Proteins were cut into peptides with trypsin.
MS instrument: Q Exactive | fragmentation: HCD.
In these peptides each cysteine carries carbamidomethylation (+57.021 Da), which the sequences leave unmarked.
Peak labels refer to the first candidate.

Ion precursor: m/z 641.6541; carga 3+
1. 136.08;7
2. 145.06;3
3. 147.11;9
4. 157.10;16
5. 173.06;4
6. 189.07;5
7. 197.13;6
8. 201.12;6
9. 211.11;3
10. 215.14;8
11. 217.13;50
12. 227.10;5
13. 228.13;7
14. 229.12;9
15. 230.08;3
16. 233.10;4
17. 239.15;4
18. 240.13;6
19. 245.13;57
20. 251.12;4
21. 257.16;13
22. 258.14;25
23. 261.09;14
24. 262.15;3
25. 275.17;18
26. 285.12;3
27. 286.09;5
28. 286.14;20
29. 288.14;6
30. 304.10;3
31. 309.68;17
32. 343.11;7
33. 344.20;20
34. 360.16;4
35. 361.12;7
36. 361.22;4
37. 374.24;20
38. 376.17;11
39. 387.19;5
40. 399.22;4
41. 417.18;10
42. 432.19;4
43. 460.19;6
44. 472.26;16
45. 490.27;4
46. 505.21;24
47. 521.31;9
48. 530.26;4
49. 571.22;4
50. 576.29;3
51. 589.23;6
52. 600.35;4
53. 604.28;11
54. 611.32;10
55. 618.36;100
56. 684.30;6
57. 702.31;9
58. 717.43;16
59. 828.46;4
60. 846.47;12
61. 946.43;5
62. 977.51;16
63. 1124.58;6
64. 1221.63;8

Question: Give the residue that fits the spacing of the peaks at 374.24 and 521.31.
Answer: gap=147.07; residue=phenylalanine (F); residue mass=147.07

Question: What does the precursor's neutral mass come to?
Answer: Take the m/z, subtract 1.00728, multiply what remains by 3, and you get 1921.940 Da.

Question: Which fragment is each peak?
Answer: 147.11 y(1)+, 275.17 y(2)+, 374.24 y(3)+, 521.31 y(4)+, 618.36 y(5)+, 309.68 y(5)++, 717.43 y(6)+, 846.47 y(7)+, 977.51 y(8)+, 1124.58 y(9)+, 1221.63 y(10)+, 611.32 y(10)++, 173.06 b(2)+, 304.10 b(3)+, 361.12 b(4)+, 460.19 b(5)+, 589.23 b(6)+, 702.31 b(7)+, 946.43 b(9)+, 257.16 y(2)-H2O+, 258.14 y(2)-NH3+, 828.46 y(7)-H2O+, 286.09 b(3)-H2O+, 343.11 b(4)-H2O+, 571.22 b(6)-H2O+, 684.30 b(7)-H2O+, 145.06 a(2)+, 432.19 a(5)+, 157.10 int GV, 189.07 int MG, 197.13 int VP, 201.12 int VE-CO, 211.11 int VE-H2O, 217.13 int PF-CO, 228.13 int VQ, 229.12 int VE, 233.10 int ME-CO, 245.13 int PF, 261.09 int ME, 286.14 int GVE, 288.14 int MGV, 344.20 int VPF, 360.16 int MEV, 376.17 int PFM, 399.22 int GVEI, 417.18 int MGVE, 472.26 int PFVQ, 505.21 int PFME, 604.28 int PFMEV

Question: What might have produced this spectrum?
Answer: GDMGVEIPFMEVPFVQK - very high

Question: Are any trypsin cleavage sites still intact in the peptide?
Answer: No missed cleavages.

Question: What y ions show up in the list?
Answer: y1, y2, y3, y4, y5, y6, y7, y8, y9 and y10.

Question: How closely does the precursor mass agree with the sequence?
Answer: The calculated m/z equals 641.6512; accordingly, the error equals +4.5 ppm.

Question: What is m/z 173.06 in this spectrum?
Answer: Assignment for m/z 173.06: b(2)+, i.e. the first 2 residues (GD), charge 1+.